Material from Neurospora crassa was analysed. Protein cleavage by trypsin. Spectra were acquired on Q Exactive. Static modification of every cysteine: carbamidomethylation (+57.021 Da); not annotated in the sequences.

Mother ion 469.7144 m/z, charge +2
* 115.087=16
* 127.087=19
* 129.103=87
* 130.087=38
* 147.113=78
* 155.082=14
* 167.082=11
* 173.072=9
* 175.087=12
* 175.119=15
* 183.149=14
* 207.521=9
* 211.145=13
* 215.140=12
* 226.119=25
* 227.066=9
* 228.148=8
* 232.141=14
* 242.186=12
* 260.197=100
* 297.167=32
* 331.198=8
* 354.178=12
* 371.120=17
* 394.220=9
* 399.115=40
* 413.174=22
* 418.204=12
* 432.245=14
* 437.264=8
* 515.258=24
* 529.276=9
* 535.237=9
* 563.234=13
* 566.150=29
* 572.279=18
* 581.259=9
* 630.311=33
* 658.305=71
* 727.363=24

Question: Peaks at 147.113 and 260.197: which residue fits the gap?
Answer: A gap of 113.084 fits leucine or isoleucine (L/I), residue mass 113.084.

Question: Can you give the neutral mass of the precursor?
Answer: 937.414 Da, i.e. (m/z − 1.00728) × 2.

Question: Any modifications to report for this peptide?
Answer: Yes, it has phosphorylation on S3.

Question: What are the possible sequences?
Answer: LPS[Phospho]EGDLK (near certain, 99%)

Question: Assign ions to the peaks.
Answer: 129.103 is y1-H2O+, 130.087 is y1-NH3+, 147.113 is y1+, 183.149 is a2+, 211.145 is b2+, 242.186 is y2-H2O+, 260.197 is y2+, 413.174 is y7++, 432.245 is y4+, 566.150 is int(PS[Phospho]EGD), 581.259 is b6-H3PO4+, 630.311 is y6-H3PO4+, 727.363 is y7-H3PO4+

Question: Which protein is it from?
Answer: Uncharacterized protein (NCU07192, Q1K5V2), residues 602 to 609.

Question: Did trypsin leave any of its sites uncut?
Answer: There are none.

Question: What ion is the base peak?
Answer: m/z 260.197 = y2+; the last 2 residues (LK), charge 1+.

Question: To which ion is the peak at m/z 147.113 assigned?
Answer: The ion y1+ gives the peak at m/z 147.113; it corresponds to the last residue (K), charge 1+.